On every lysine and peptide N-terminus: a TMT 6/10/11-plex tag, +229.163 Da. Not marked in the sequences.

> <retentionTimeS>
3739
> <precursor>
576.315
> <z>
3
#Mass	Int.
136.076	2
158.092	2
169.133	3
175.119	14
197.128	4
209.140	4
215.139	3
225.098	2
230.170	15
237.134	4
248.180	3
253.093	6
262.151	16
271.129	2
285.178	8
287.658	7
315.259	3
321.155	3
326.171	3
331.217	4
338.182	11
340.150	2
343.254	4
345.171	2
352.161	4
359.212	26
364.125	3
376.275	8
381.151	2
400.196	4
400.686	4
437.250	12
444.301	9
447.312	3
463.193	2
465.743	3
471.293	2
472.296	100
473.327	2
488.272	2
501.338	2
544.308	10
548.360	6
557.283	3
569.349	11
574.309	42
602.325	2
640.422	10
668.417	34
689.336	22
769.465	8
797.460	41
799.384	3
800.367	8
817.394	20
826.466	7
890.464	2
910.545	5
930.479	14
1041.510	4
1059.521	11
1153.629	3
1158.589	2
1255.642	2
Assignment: ELPVELQDHVYR (almost certain, 99%)
Mods: only the fixed ones | Elemental formula: C75[13C]4H124N19[15N]O23 | Monoisotopic mass: 1725.9253 Da | Intensity explained: 84% | Bond coverage: 11 of 11 | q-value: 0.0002
Annotated peaks:
ion	m/z
imm(Y)	136.076
y1-NH3	158.092
internal PV-CO	169.133
y1	175.119
internal PV	197.128
internal HV-CO	209.140
internal DH-CO	225.098
cleaved tag	230.170
internal HV	237.134
internal DH	253.093
y4++	287.658
y2-NH3	321.155
internal PVE	326.171
a1	331.217
y2	338.182
y5++	345.171
internal DHV	352.161
b1	359.212
internal QDH	381.151
y6-H2O++	400.196
y6-NH3++	400.686
y3	437.250
a2	444.301
y7++	465.743
b2	472.296
y4-NH3	557.283
b3	569.349
y4	574.309
a4	640.422
b4	668.417
y5	689.336
a5	769.465
b5	797.460
y6-H2O	799.384
y6-NH3	800.367
y6	817.394
b6	910.545
y7	930.479
y8-H2O	1041.510
y8	1059.521
b8	1153.629
y9	1158.589
y10	1255.642

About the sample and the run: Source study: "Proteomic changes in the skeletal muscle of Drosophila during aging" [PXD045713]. Sample source (organism): Drosophila melanogaster. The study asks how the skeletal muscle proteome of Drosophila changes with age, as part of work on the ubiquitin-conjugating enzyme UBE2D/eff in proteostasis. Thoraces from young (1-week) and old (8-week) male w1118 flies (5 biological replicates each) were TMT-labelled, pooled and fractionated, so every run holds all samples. Experimental condition: run type: fraction series; strain: w1118; material: thorax (skeletal muscle), male; mixed conditions: age 1 week and 8 weeks; fraction: 10. The digest was prepared with trypsin. Precursors were fragmented using HCD; instrument: Orbitrap Fusion.